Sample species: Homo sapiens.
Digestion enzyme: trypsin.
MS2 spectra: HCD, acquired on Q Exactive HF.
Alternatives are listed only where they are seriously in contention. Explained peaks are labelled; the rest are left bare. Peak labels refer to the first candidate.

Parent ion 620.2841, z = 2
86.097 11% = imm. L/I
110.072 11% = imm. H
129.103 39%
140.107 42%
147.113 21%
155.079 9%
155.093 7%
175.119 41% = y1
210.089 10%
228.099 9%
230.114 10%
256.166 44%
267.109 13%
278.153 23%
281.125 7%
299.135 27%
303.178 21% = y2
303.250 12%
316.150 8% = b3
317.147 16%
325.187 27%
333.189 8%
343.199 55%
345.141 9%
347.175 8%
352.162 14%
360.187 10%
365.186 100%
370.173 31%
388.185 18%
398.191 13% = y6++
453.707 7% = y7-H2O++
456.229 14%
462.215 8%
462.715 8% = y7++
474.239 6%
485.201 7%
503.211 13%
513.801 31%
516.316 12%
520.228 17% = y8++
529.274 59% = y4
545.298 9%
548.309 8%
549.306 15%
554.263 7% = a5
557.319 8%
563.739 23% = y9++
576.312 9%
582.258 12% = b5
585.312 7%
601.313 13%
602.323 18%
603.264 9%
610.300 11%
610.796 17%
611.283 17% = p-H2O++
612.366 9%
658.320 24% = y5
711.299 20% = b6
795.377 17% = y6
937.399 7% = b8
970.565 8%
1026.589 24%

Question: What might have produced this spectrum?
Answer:
- LSDEHEPEQR (very high, 99%)